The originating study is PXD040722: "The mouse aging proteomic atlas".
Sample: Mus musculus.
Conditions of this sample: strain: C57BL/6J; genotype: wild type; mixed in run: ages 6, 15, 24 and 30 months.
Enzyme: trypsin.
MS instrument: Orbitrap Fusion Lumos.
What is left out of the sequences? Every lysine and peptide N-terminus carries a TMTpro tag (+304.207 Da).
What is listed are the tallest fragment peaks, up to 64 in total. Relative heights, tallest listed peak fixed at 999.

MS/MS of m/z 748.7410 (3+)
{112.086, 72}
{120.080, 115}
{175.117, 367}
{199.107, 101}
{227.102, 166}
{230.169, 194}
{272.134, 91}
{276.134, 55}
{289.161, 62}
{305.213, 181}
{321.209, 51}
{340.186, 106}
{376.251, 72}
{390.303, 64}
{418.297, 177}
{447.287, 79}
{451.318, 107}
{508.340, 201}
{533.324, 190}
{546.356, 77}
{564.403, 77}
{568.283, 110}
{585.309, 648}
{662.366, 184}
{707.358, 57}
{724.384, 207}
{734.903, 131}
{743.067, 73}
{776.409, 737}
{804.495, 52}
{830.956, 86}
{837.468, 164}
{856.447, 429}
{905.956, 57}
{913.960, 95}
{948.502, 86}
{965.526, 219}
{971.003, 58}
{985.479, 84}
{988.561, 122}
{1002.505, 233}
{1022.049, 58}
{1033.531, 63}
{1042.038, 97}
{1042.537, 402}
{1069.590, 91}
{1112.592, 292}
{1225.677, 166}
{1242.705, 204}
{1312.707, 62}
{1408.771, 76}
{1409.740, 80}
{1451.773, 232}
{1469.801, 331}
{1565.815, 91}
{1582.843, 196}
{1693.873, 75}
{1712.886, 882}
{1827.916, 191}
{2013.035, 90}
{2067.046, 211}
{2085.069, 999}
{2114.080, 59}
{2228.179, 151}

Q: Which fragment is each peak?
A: b4 776.41, y5 585.31, y14^2 856.45, y1 175.12, y9-NH3 1112.59, b6 1002.51, y12-NH3 1451.77, y8-NH3 965.53, y6-NH3 724.38, y10 1242.71, y13 1582.84, b2 533.32, b3 662.37, intact tag 305.21, b1 418.30, y10-NH3 1225.68, internal PE 227.10, y7-NH3 837.47, y12^2 734.90, imm(F) 120.08, y5-NH3 568.28, internal PEL 340.19, internal PE-CO 199.11, y15^2 913.96, y2-NH3 272.13, y13-NH3 1565.82, b6-NH3 985.48, y14-H2O 1693.87, precursor-NH3^3 743.07, imm(R-NH3) 112.09, a1 390.30, y2 289.16, internal FQ 276.13

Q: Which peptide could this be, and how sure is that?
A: IDENPELFQLRPAQNR [99%]

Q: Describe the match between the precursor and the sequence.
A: m/z (calc) = 748.7400; error = +1.3 ppm.

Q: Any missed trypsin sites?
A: No missed sites.

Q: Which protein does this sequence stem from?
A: Pyruvate carboxylase, mitochondrial (Pc, Q05920), residues 481 to 496 (shared; other genes: 1).

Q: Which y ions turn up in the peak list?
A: y1, y2, y5, y10, y12, y13, y14 and y15.